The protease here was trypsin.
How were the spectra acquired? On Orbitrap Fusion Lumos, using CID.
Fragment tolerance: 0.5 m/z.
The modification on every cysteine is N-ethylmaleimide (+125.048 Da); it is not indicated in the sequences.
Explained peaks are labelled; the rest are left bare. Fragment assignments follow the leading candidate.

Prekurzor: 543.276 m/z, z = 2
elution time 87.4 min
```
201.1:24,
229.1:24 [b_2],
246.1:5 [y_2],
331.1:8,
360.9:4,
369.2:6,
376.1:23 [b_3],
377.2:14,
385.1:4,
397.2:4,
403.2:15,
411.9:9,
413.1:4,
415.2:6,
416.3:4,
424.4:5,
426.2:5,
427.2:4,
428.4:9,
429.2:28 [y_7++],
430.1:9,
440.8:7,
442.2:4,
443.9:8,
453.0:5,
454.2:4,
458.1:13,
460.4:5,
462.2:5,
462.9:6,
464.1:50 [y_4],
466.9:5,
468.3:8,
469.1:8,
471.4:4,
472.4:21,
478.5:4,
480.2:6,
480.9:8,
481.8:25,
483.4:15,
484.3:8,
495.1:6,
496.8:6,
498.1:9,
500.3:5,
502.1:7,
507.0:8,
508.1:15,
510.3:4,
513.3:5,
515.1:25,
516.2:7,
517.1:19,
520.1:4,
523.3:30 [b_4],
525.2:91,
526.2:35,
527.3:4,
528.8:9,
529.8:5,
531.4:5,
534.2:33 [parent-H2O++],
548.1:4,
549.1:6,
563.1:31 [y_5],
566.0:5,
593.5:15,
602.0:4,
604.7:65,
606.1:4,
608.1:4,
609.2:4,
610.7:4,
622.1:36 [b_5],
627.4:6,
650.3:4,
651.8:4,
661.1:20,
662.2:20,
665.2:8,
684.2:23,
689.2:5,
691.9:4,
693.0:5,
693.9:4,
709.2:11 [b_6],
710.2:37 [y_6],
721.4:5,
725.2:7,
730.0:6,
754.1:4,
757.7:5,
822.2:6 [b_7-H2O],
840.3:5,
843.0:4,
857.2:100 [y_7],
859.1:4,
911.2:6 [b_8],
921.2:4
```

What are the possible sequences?
DIFFVSMAR (confident, 99%)

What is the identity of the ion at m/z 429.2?
Peak m/z 429.2 -> y_7++: the last 7 residues (FFVSMAR), charge 2+.

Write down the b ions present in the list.
b2, b3, b4, b5, b6 and b8.